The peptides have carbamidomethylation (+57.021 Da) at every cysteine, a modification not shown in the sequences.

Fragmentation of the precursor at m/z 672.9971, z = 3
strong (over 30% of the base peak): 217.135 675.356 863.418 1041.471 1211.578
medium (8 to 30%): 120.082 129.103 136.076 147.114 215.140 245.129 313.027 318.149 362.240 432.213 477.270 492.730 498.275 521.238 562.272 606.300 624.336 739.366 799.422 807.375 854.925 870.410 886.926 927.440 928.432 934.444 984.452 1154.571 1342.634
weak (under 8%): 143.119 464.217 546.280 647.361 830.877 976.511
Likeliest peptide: PFLGM[+15.9949]IMGLGGGMDFDSKK (99%)
Modified residues: oxidation on M5 | Formula: C89H141N21O26S3 | Monoisotopic mass: 2015.9519 Da | Explained intensity: 85% | Organism: Homo sapiens | Observed mass: 2015.969 Da | Order not fixed by the main ion series: P1-F2, L3-M5, S17-K18
Fragment annotation: 120.082 (immonium F); 129.103 (y1-H2O); 147.114 (y1); 217.135 (a2); 245.129 (b2); 318.149 (LGM[+15.9949] internal); 362.240 (y3); 464.217 (y8^2); 477.270 (y4); 492.730 (y9^2); 498.275 (b5-CH4SO); 521.238 (y10^2); 562.272 (b5); 606.300 (y12^2); 624.336 (y5); 647.361 (a6); 675.356 (b6); 739.366 (y6); 799.422 (b8-CH4SO); 854.925 (y17-CH4SO^2); 863.418 (b8); 870.410 (y7); 886.926 (y17^2); 927.440 (y8); 976.511 (b9); 984.452 (y9); 1041.471 (y10); 1154.571 (y11); 1211.578 (y12); 1342.634 (y13)

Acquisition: The sample is from Homo sapiens. Method used for fragmentation: HCD.